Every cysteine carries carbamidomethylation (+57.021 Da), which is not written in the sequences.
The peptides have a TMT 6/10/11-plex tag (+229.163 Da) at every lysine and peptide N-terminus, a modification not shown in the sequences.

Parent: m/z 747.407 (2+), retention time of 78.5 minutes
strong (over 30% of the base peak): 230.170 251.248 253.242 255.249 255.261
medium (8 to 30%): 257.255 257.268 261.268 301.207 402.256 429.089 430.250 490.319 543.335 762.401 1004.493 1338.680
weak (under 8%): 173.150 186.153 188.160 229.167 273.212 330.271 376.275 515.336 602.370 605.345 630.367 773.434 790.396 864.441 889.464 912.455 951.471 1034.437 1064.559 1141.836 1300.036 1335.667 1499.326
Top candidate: AEISCVDNK
Certainty: very high, 99%
Mods: only the fixed ones; Elemental formula: C57[13C]8H110N14[15N]2O21S; Calculated mass: 1492.7961 Da; Intensity explained: 36%; Bond coverage: 8 of 8; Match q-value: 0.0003; Protein match: Filamin-B-like (A0A3Q2DPS8); Observed mass: 1492.799 Da
Fragment ions: intact tag 230.170 | a1 273.212 | b1 301.207 | y1 376.275 | a2 402.256 | b2 430.250 | y2 490.319 | a3 515.336 | b3 543.335 | a4 602.370 | y3 605.345 | b4 630.367 | a5 762.401 | b5 790.396 | y5 864.441 | b6 889.464 | y6 951.471 | b7 1004.493 | y7 1064.559

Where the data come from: Derived from Cyprinodon variegatus. Sample conditions: run type: fraction series; material: liver; sex: male; TMT mix: 5 ethinyl estradiol 100 ng/L pools and 5 solvent control (DMSO) pools; time: 7 days exposure. The digesting enzyme was trypsin. Mass spectrometer used: LTQ Orbitrap Elite.